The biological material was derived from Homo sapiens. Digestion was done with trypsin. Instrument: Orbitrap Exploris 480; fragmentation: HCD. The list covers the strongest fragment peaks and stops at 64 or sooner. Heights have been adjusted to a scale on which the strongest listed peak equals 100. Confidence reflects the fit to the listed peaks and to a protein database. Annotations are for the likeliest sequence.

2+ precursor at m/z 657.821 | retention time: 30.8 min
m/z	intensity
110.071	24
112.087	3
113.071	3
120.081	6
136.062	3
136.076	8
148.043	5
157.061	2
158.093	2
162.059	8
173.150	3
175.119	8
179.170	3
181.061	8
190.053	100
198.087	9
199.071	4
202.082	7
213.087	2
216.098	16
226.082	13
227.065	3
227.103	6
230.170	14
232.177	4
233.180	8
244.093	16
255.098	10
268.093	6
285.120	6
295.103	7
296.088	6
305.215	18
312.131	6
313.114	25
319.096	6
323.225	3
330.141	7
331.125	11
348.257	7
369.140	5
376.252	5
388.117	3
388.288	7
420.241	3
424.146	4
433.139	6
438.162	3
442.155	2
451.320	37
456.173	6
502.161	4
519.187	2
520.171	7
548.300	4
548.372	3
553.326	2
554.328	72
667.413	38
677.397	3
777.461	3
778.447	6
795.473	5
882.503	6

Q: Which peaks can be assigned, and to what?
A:
  451.320 y1
  554.328 y2
  667.413 y3
  795.473 y4
  882.503 y5
  190.053 b1
  319.096 b2
  433.139 b3
  520.171 b4
  777.461 y4-H2O
  778.447 y4-NH3
  255.098 b2-CH4SO
  369.140 b3-CH4SO
  456.173 b4-CH4SO
  502.161 b4-H2O
  162.059 a1
  198.087 internal-SQ-H2O
  202.082 internal-NS
  216.098 internal-SQ
  226.082 internal-EN-H2O
  244.093 internal-EN
  312.131 internal-NSQ-H2O
  313.114 internal-ENS-H2O
  330.141 internal-NSQ
  331.125 internal-ENS
  305.215 whole tag

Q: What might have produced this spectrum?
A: [Acetyl]-M[Oxidation]ENSQLCK[TMTpro] (almost certain)

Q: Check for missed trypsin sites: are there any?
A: No site was missed.

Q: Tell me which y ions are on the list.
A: y1, y2, y3, y4 and y5.

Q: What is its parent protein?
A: Heterogeneous nuclear ribonucleoprotein A0 (HNRNPA0, Q13151), residues 1 to 8.